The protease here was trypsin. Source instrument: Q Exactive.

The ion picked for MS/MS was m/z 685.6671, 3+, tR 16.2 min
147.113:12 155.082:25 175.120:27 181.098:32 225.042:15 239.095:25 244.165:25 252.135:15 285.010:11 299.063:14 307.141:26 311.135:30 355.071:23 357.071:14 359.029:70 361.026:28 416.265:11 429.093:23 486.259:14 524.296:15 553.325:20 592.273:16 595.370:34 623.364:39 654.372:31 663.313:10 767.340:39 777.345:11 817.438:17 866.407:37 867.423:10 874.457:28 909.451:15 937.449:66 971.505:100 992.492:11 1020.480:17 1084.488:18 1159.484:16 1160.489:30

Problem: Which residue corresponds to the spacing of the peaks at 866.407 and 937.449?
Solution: With a residue mass of 71.037, alanine (A) matches the gap of 71.042.

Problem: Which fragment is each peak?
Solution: 175.12 = y1 | 416.27 = y3 | 553.33 = y4 | 654.37 = y5 | 817.44 = y6 | 874.46 = y7 | 971.51 = y8 | 486.26 = y8²⁺ | 311.14 = b3 | 767.34 = b7 | 866.41 = b8 | 937.45 = b9 | 1084.49 = b10 | 155.08 = a2 | 909.45 = a9

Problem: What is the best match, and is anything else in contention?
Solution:
- [Gln->pyro-Glu]-QAQANRDVAM[Oxidation]PGYTHLQR - very strong, 99%

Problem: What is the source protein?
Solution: Argininosuccinate lyase (argH, A0A0K2G7A4), residues 154 to 171.